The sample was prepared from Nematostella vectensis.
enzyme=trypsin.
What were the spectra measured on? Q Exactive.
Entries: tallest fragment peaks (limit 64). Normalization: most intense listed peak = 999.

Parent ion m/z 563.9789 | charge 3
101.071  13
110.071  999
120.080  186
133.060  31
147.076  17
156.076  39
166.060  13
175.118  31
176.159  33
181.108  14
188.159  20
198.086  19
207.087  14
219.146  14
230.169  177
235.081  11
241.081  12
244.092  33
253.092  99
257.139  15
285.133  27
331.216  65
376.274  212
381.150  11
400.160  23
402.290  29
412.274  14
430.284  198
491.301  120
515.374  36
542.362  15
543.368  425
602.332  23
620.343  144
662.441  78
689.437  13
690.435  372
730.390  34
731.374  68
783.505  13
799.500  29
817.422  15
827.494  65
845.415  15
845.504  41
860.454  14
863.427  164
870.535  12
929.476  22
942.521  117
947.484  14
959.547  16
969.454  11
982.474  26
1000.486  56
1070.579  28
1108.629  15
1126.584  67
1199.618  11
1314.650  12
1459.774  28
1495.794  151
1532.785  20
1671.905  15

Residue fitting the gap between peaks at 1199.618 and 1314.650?
Subtraction gives 115.032, which matches the residue mass of aspartate (D) (115.027).

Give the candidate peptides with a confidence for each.
- (tmt)-TVLFHDQEDK(tmt), probability 99%

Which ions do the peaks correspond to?
376.274 (y1), 491.301 (y2), 620.343 (y3), 863.427 (y5), 1000.486 (y6), 331.216 (b1), 430.284 (b2), 543.368 (b3), 690.435 (b4), 827.494 (b5), 942.521 (b6), 1070.579 (b7), 1199.618 (b8), 1314.650 (b9), 602.332 (y3-H2O), 730.390 (y4-H2O), 731.374 (y4-NH3), 845.415 (y5-H2O), 982.474 (y6-H2O), 412.274 (b2-H2O), 402.290 (a2), 515.374 (a3), 662.441 (a4), 799.500 (a5), 244.092 (internal DQ), 253.092 (internal HD), 257.139 (internal FH-CO), 285.133 (internal FH), 381.150 (internal HDQ), 400.160 (internal FHD), 101.071 (imm(Q)), 110.071 (imm(H)), 120.080 (imm(F)), 230.169 (tag ion)

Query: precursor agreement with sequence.
By calculation the m/z is 563.9786, which means an error of +0.6 ppm.

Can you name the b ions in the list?
b1, b2, b3, b4, b5, b6, b7, b8 and b9.